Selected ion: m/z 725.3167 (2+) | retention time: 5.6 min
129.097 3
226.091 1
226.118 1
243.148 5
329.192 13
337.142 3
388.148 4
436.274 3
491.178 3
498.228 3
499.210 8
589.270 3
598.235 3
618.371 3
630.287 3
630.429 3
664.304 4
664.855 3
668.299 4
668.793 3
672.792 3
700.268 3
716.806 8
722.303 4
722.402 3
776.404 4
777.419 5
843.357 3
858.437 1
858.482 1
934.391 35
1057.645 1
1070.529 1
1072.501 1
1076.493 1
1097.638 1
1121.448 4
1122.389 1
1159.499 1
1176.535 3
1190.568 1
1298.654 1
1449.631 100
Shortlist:
  GSENKPDDYDGPR (99%)
Modifications: none; Theoretical neutral mass: 1448.6168 Da; Mass error: +1.4 ppm; Matched intensity: 74%; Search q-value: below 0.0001; Observed mass: 1448.619 Da; Residues the ladder does not order: G1-E3, P6-D7, Y9-D10, G11-R13
Fragment matches: [(329.192, "y3"), (722.303, "y6"), (934.391, "y8"), (1176.535, "y10"), (388.148, "b4"), (843.357, "b8"), (1121.448, "b10"), (589.270, "y5-H2O"), (1159.499, "y10-NH3"), (498.228, "b5-H2O"), (499.210, "b5-NH3"), (716.806, "precursor-NH3++"), (1449.631, "precursor"), (491.178, "internal PDDY")]

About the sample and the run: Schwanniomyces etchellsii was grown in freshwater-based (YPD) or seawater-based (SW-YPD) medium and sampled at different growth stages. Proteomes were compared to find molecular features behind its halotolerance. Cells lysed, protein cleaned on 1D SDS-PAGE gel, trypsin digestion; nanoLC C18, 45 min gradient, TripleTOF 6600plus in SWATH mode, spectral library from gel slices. Experimental condition: organism: Schwanniomyces etchellsii; strain: CECT 11406; material: yeast cells. Enzyme used for proteolysis: trypsin. Which instrument? TripleTOF 6600+.